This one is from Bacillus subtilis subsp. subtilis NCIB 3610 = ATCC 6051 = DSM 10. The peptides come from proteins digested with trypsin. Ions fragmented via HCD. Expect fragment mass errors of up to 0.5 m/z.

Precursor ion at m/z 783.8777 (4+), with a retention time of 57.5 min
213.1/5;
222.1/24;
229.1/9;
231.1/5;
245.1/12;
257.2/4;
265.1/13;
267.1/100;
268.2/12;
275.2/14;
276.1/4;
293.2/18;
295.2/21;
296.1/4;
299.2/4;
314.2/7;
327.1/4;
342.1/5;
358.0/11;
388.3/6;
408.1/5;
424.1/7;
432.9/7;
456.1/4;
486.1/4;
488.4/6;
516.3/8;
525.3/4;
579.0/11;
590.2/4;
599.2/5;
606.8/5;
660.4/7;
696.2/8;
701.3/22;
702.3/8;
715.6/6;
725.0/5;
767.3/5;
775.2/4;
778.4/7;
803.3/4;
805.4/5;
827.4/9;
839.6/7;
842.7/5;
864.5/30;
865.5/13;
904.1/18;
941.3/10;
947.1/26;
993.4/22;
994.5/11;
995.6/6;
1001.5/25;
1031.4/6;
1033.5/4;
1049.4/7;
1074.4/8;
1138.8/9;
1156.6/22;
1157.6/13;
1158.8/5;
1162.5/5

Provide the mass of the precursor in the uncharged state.
(m/z − 1.00728) × 4 = 3131.482 Da.

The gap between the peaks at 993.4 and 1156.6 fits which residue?
Subtraction gives 163.2, which matches the residue mass of tyrosine (Y) (163.1).

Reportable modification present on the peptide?
Negative.

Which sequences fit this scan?
MYETEGFKLEDILDEYYEYGQQIKK
How sure: confident, 99%

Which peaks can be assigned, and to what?
a2 at 267.1, y7 at 864.5, y23(3+) at 947.1, y9 at 1156.6, y6 at 701.3, y8 at 993.4, b2 at 295.2, y22(3+) at 904.1, y2 at 275.2, y9 isotope at 1157.6, y7 isotope at 865.5, y8 isotope at 994.5, y9(2+) at 579.0, y20(3+) at 827.4, y4 at 516.3, y6 isotope at 702.3, y10(2+) at 660.4, y7(2+) at 432.9, b3 at 424.1, y3 at 388.3, y11(2+) at 725.0, y2-H2O at 257.2, b4 at 525.3

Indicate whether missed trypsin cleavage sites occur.
Missed after K8 and K24; count 2.

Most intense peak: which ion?
Identity of m/z 267.1: a2 - the first 2 residues (MY), charge 1+, minus CO.